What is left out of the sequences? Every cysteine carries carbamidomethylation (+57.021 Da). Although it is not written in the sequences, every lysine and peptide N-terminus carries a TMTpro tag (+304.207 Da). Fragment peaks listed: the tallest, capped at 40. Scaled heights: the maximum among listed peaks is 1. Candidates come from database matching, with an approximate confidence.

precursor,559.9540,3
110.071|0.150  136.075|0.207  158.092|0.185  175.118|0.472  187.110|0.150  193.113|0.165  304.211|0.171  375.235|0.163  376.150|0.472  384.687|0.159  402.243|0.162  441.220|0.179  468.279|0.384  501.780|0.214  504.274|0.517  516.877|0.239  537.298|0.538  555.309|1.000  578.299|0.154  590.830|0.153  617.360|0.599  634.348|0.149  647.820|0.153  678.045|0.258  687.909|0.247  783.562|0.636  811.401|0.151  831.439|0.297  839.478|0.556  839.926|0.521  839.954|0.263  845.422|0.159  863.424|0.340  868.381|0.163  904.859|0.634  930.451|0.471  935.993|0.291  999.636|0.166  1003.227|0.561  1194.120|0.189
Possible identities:
1. YSPYDMLESIR | very strong
Chemical formula: C69[13C]7H117N15[15N]2O23S
Precursor neutral mass: 1676.840 Da
Cleavage: one end was not made by the enzyme
Order not shown by the fragments: P3-Y4, S9-I10
Assignments:
* 555.309 = b2+
* 617.360 = y5+
* 537.298 = b2-H2O+
* 504.274 = y4+
* 175.118 = y1+
* 376.150 = int(PYD)
* 930.451 = b5+
* 468.279 = b1+
* 863.424 = y7+
* 136.075 = immonium Y
* 158.092 = y1-NH3+
* 375.235 = y3+
* 845.422 = y7-H2O+
* 634.348 = b3-H2O+

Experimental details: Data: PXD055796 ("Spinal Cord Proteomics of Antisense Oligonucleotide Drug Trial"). Sample origin: Homo sapiens. Recorded for this sample: run type: fraction series; material: spinal cord tissue; extract: high-pH reversed-phase peptide fraction; fraction: 86. The proteins had been digested by trypsin. Run on Orbitrap Astral, fragmented with HCD.